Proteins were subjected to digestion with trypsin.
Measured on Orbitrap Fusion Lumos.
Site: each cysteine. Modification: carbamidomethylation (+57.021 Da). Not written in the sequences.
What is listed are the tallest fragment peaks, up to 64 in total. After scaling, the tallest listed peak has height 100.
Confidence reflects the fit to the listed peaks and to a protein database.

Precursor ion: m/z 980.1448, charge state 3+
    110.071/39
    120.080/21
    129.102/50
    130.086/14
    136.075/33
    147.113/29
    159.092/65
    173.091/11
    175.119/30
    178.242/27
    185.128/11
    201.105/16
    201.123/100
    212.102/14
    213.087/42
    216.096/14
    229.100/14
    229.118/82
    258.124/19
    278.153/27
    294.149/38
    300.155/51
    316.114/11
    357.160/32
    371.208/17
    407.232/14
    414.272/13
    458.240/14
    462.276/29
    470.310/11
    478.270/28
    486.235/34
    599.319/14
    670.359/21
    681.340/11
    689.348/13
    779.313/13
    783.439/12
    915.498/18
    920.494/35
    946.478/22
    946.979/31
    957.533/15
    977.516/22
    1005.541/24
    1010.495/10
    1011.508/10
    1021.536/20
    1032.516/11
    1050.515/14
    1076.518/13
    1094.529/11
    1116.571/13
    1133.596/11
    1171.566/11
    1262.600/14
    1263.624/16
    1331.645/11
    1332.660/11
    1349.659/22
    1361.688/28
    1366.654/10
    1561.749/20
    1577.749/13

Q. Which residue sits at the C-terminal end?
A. K, that is, lysine.

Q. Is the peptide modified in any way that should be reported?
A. Yes, it has oxidation on M17.

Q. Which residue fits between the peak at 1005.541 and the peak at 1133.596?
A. The two peaks differ by 128.055; this matches glutamine (Q), residue mass 128.059.

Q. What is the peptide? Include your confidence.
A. DLAWIALHGPMGSPDPM[Oxidation]QTNQSIAIMK, 0.90

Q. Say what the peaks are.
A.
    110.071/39 [imm(H)]
    120.080/21 [?]
    129.102/50 [y1-H2O]
    130.086/14 [y1-NH3]
    136.075/33 [?]
    147.113/29 [y1]
    159.092/65 [imm(W)]
    173.091/11 [?]
    175.119/30 [?]
    178.242/27 [?]
    185.128/11 [int. LA]
    201.105/16 [int. PM-CO]
    201.123/100 [a2]
    212.102/14 [?]
    213.087/42 [int. PD]
    216.096/14 [int. TN]
    229.100/14 [int. PM]
    229.118/82 [b2]
    258.124/19 [int. AW]
    278.153/27 [y2]
    294.149/38 [?]
    300.155/51 [b3]
    316.114/11 [?]
    357.160/32 [?]
    371.208/17 [int. LAW]
    407.232/14 [?]
    414.272/13 [?]
    458.240/14 [a4]
    462.276/29 [y4]
    470.310/11 [?]
    478.270/28 [?]
    486.235/34 [b4]
    599.319/14 [b5]
    670.359/21 [b6]
    681.340/11 [?]
    689.348/13 [y12++]
    779.313/13 [?]
    783.439/12 [b7]
    915.498/18 [?]
    920.494/35 [b8]
    946.478/22 [?]
    946.979/31 [?]
    957.533/15 [?]
    977.516/22 [b9]
    1005.541/24 [y9]
    1010.495/10 [?]
    1011.508/10 [?]
    1021.536/20 [?]
    1032.516/11 [?]
    1050.515/14 [?]
    1076.518/13 [?]
    1094.529/11 [?]
    1116.571/13 [y10-NH3]
    1133.596/11 [y10]
    1171.566/11 [?]
    1262.600/14 [?]
    1263.624/16 [?]
    1331.645/11 [b13-H2O]
    1332.660/11 [b13-H2O isotope]
    1349.659/22 [b13]
    1361.688/28 [?]
    1366.654/10 [?]
    1561.749/20 [b15]
    1577.749/13 [?]

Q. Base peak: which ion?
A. The ion a2 gives the peak at m/z 201.123; it corresponds to the first 2 residues (DL), charge 1+, minus CO.